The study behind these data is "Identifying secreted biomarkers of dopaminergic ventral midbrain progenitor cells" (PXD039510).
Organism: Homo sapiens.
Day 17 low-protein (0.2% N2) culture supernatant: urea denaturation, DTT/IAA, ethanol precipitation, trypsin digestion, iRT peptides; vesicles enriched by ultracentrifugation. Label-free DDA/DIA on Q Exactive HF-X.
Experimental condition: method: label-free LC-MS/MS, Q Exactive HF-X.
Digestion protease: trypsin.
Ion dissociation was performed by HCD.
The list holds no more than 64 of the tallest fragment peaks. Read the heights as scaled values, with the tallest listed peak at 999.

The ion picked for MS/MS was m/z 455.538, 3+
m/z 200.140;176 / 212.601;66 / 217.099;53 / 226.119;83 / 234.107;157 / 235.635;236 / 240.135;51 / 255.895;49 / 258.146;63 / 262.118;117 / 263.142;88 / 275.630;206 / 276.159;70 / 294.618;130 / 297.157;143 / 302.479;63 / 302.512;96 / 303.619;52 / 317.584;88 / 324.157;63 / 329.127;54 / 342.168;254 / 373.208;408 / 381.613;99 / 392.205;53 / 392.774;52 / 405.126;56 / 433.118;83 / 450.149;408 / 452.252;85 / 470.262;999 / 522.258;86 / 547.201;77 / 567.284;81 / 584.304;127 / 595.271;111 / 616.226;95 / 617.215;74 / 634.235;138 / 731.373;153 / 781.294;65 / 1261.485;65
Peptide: C(+119.00)LNPSFNPPEK
Est. probability: 0.75
Also possible: something unlisted, 0.25
Measured neutral mass: 1363.592 Da
Ion assignments: y4+ = 470.262, b3+ = 450.149, y3+ = 373.208, y4++ = 235.635, y6+ = 731.373, b5+ = 634.235, y5+ = 584.304, internal-FN = 262.118, b5-H2O+ = 616.226, y4-H2O+ = 452.252, b3-NH3+ = 433.118, y5-NH3+ = 567.284, b4+ = 547.201, b5-NH3+ = 617.215, y2+ = 276.159, b6+ = 781.294, y2-H2O+ = 258.146, internal-PPE = 324.157